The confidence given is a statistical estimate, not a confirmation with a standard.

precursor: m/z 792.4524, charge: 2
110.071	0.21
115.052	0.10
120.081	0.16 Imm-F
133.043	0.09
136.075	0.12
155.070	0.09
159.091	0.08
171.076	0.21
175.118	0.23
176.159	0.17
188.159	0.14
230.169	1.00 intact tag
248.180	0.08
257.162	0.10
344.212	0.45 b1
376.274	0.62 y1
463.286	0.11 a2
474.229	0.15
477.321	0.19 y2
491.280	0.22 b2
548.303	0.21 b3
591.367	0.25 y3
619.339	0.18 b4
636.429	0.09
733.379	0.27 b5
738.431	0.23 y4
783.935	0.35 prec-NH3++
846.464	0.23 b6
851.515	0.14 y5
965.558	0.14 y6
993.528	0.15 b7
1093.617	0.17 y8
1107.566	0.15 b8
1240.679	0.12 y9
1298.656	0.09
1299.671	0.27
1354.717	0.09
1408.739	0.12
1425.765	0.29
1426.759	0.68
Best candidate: (+229.16)-NFGANLFNTK(+229.16)
Confidence: 99%
Mods: a TMT 6/10/11-plex tag on the N-terminus and a TMT 6/10/11-plex tag on K10 | Formula: C67[13C]8H116N16[15N]2O19 | Calculated monoisotopic mass: 1582.8873 Da | Error: +1.8 ppm | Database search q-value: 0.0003 | Measured neutral mass: 1582.890 Da | Residues whose order the peaks leave open: none

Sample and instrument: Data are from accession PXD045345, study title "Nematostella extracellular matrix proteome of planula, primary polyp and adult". Material from Nematostella vectensis was analysed. Proteins were subjected to digestion with trypsin. For these measurements the instrument was Q Exactive.